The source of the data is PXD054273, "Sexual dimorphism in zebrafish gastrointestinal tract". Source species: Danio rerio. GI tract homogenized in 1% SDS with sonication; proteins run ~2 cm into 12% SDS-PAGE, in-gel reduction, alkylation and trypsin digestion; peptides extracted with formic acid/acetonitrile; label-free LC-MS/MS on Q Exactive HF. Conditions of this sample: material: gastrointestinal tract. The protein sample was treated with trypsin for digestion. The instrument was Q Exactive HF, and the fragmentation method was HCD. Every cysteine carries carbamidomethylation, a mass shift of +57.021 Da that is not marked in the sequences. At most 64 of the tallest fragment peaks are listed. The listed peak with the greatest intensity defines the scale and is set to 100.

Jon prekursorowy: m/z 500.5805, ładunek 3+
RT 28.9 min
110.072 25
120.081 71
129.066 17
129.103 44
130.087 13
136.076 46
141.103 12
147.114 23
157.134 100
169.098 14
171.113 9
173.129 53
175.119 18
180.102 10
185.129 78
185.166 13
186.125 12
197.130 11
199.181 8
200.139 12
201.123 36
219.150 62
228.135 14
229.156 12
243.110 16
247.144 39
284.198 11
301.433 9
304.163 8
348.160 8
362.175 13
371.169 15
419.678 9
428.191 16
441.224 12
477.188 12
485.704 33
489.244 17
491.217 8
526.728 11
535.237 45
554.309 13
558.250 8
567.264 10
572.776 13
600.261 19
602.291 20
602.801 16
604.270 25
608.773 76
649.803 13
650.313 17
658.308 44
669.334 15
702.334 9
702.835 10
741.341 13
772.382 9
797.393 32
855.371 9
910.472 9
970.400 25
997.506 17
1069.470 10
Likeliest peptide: GANLM(+15.99)SIQDLHER (90%)
Formula: C61H102N20O22S
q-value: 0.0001
Precursor neutral mass: 1498.720 Da
Peak annotations:
m/z 110.072: Imm-H
m/z 129.066: b2
m/z 175.119: y1
m/z 243.110: b3
m/z 304.163: y2
m/z 441.224: y3
m/z 554.309: y4
m/z 572.776: y9²⁺
m/z 669.334: y5
m/z 797.393: y6
m/z 910.472: y7
m/z 997.506: y8